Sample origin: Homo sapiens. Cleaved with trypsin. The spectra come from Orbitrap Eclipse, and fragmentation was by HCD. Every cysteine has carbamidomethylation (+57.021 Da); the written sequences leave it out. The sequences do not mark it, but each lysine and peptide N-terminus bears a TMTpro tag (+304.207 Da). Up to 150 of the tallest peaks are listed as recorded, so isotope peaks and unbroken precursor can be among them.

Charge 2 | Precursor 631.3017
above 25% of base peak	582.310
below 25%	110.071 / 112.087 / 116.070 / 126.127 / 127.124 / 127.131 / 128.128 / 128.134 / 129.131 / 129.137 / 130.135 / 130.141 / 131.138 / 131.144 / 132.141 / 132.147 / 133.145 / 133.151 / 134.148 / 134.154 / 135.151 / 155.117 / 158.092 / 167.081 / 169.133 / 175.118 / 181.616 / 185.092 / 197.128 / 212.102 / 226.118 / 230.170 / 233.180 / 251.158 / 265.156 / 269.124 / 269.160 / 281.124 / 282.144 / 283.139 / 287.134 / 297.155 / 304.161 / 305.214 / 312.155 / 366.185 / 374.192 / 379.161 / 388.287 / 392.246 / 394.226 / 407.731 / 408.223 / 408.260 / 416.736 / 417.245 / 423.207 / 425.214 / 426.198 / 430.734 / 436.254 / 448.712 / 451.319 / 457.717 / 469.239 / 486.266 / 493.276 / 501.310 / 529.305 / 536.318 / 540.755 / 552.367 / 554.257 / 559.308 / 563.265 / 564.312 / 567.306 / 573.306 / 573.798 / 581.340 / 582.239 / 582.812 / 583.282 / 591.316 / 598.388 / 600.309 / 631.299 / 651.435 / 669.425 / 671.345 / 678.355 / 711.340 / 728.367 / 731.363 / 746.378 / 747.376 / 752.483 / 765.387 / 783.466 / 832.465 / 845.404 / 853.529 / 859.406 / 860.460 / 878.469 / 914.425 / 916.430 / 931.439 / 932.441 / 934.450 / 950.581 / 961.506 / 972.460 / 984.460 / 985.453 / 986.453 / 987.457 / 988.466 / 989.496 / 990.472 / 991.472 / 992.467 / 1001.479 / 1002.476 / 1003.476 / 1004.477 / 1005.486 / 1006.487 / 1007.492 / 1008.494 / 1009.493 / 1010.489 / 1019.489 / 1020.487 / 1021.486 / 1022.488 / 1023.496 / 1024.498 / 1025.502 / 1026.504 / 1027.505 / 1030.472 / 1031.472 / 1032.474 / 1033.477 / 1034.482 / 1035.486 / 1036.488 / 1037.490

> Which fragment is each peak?
175.118 → y1
304.161 → y2
417.245 → y3
436.254 → b1
493.276 → b2
564.312 → b3
678.355 → b4
158.092 → y1-NH3
287.134 → y2-NH3
486.266 → y4-H3PO4
600.309 → y5-H3PO4
671.345 → y6-H3PO4
728.367 → y7-H3PO4
747.376 → b5-H3PO4
860.460 → b6-H3PO4
989.496 → b7-H3PO4
408.260 → a1
536.318 → a3
582.310 → parent-H3PO4^2
631.299 → parent^2
112.087 → immonium R-NH3
305.214 → intact tag
126.127 → reporter
127.124 → reporter
127.131 → reporter
128.128 → reporter
128.134 → reporter
129.131 → reporter
129.137 → reporter
130.135 → reporter
130.141 → reporter
131.138 → reporter
131.144 → reporter
132.141 → reporter
132.147 → reporter
133.145 → reporter
133.151 → reporter
134.148 → reporter
134.154 → reporter
135.151 → reporter
582.812 → parent-H3PO4^2 iso1

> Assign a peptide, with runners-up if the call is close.
MGANS(ph)LER (99%)

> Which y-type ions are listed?
y1, y2 and y3.